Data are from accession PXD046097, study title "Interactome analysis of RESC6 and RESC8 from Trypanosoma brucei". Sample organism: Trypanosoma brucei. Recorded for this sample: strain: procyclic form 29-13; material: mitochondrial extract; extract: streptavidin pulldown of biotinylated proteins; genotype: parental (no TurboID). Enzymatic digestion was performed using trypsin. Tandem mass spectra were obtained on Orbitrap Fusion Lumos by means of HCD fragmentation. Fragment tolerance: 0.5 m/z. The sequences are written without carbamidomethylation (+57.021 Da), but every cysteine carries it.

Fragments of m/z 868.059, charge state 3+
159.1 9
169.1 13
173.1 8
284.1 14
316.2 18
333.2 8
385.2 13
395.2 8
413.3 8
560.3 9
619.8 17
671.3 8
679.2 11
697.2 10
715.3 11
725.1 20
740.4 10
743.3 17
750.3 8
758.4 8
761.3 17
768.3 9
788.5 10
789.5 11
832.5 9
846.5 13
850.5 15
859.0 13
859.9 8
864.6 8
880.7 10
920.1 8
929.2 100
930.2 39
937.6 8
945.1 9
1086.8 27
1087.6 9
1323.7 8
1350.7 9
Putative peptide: EATEPW[Dioxidation]PPELLDAADKEDQMER
Reliability: speculative
Alternatives: nothing close
Precursor neutral mass: 2601.155 Da
Assignments: y15++ at 880.7 | y16++ at 929.2 | y16+++ at 619.8 | y18++ at 1086.8 | y18+++ at 725.1 | y13-H2O++ at 758.4 | y16-H2O++ at 920.1 | b3-H2O at 284.1 | a2 at 173.1